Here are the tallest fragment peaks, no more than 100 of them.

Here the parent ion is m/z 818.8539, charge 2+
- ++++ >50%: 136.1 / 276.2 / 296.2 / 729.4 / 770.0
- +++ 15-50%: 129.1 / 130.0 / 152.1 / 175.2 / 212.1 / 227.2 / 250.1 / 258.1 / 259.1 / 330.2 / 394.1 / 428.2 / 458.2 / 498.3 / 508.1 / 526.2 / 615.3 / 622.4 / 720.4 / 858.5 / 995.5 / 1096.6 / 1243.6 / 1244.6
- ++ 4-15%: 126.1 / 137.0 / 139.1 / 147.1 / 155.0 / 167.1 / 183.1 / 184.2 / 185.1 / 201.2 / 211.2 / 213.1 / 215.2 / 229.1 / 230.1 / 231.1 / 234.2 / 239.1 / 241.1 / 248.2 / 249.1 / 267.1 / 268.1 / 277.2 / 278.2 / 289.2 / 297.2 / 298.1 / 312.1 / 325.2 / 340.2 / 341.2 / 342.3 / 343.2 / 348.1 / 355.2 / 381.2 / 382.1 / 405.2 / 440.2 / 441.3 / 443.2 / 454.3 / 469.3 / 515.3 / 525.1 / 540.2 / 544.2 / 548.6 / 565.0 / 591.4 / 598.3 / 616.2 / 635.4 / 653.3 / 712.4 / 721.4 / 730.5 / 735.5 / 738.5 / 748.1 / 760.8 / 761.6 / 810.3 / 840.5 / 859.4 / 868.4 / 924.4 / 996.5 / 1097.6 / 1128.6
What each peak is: y1+ +R at 175.2, y2+ +T at 276.2, y3+ +E at 405.2, y5+ +PL at 615.3, y6+ +N at 729.4, y7+ +E at 858.5, y8+ +H at 995.5, y8++ at 498.3, y9+ +T at 1096.6, y10+ +F at 1243.6, y10++ at 622.4, y12++ +PE at 735.5, b3+ +S(+79.97)PE at 394.1, y6-NH3+ at 712.4, y7-H2O+ at 840.5, b2-H3PO4+ at 167.1, b3-H3PO4+ at 296.2, b4-H3PO4+ at 443.2, b5-H3PO4+ at 544.2, b8-H3PO4+ at 924.4, precursor-H3PO4++ at 770.0, y5+ 13C at 616.2, y6+ 13C at 730.5, y7+ 13C at 859.4, y8+ 13C at 996.5, y9+ 13C at 1097.6, y10+ 13C at 1244.6
Potential peptides:
1. S(+79.97)PEFTHENPLETR: high, 99%
Mods: phosphorylation on S1 | Formula: C67H102N19O27P | Theoretical neutral mass: 1635.6930 Da | From protein: Sodium/potassium-transporting ATPase subunit alpha-2 (Atp1a2, Q6PIE5)

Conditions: Sample from Mus musculus. Instrument for these spectra: Orbitrap Fusion Lumos. Low-resolution MS/MS; allow 0.5 m/z on fragment masses.